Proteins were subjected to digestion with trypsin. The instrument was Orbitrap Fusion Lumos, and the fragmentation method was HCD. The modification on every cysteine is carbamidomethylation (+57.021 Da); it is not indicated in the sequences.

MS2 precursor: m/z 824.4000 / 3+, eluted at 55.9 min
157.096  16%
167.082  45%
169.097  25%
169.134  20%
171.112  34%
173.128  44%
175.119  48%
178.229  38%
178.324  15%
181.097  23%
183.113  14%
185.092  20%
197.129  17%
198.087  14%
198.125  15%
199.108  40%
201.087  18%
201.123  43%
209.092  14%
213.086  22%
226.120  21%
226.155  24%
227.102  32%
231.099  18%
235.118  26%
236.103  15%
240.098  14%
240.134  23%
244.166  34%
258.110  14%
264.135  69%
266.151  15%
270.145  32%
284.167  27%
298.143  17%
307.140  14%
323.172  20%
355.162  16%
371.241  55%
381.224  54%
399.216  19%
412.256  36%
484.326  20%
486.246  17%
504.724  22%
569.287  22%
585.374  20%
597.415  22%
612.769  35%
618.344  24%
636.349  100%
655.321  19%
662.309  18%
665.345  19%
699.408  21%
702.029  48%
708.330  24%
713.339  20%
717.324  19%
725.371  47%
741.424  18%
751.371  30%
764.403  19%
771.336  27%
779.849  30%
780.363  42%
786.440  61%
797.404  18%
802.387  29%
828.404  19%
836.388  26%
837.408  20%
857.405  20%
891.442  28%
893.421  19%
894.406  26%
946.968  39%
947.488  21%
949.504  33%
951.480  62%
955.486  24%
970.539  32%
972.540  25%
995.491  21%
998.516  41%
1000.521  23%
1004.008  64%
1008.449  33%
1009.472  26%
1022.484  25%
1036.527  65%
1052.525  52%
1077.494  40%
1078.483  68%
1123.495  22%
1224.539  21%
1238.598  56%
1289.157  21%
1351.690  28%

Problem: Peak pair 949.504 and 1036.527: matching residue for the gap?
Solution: The separation is 87.023, consistent with serine (S) at residue mass 87.032.

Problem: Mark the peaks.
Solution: 175.119 y1 | 371.241 y3 | 484.326 y4 | 585.374 y5 | 699.408 y6 | 786.440 y7 | 949.504 y8 | 1036.527 y9 | 1238.598 y11 | 1351.690 y12 | 891.442 y16++ | 955.486 y17++ | 1004.008 y18++ | 1052.525 y19++ | 702.029 y19+++ | 201.123 b2 | 946.968 y17-NH3++ | 995.491 y18-NH3++ | 183.113 b2-H2O | 270.145 b3-H3PO4 | 173.128 a2 | 323.172 internal PPQ

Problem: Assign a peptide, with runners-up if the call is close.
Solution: SLS[Phospho]PPQSQSKLSDSYSNTLPVR (0.95)